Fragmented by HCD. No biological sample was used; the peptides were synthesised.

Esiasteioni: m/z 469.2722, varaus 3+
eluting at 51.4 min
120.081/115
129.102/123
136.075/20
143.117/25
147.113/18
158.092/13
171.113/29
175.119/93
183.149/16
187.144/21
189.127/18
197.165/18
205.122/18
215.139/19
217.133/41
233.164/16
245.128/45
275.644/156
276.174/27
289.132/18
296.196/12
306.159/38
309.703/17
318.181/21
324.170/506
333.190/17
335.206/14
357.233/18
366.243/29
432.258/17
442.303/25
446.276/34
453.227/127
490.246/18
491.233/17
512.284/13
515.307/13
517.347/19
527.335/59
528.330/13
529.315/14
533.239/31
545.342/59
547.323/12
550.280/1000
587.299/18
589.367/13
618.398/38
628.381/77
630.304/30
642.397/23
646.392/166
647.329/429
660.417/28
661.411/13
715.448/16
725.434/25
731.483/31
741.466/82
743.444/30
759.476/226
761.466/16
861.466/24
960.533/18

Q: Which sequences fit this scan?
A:
- LGFKVTLPPFMR | 0.99

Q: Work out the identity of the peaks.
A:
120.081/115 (imm F)
129.102/123 (unassigned)
136.075/20 (unassigned)
143.117/25 (a2)
147.113/18 (unassigned)
158.092/13 (y1-NH3)
171.113/29 (b2)
175.119/93 (y1)
183.149/16 (unassigned)
187.144/21 (int. TL-CO)
189.127/18 (unassigned)
197.165/18 (unassigned)
205.122/18 (unassigned)
215.139/19 (int. TL)
217.133/41 (int. PF-CO)
233.164/16 (unassigned)
245.128/45 (int. PF)
275.644/156 (y4++)
276.174/27 (unassigned)
289.132/18 (y2-NH3)
296.196/12 (unassigned)
306.159/38 (y2)
309.703/17 (unassigned)
318.181/21 (b3)
324.170/506 (y5++)
333.190/17 (int. GFK)
335.206/14 (unassigned)
357.233/18 (unassigned)
366.243/29 (unassigned)
432.258/17 (int. GFKV)
442.303/25 (int. KVTL)
446.276/34 (b4)
453.227/127 (y3)
490.246/18 (unassigned)
491.233/17 (unassigned)
512.284/13 (unassigned)
515.307/13 (unassigned)
517.347/19 (a5)
527.335/59 (b5-H2O)
528.330/13 (unassigned)
529.315/14 (unassigned)
533.239/31 (unassigned)
545.342/59 (b5)
547.323/12 (unassigned)
550.280/1000 (y4)
587.299/18 (unassigned)
589.367/13 (unassigned)
618.398/38 (a6)
628.381/77 (b6-H2O)
630.304/30 (y5-NH3)
642.397/23 (unassigned)
646.392/166 (b6)
647.329/429 (y5)
660.417/28 (unassigned)
661.411/13 (unassigned)
715.448/16 (unassigned)
725.434/25 (unassigned)
731.483/31 (a7)
741.466/82 (b7-H2O)
743.444/30 (unassigned)
759.476/226 (b7)
761.466/16 (unassigned)
861.466/24 (y7)
960.533/18 (y8)

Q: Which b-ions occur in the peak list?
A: b2, b3, b4, b5, b6 and b7.

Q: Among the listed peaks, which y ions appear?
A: y1, y2, y3, y4, y5, y7 and y8.

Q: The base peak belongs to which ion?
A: The ion observed at m/z 550.280 is y4. It represents the last 4 residues (PFMR), charge 1+.

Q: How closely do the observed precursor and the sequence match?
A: Referenced to the computed m/z of 469.2723, the error is -0.3 ppm.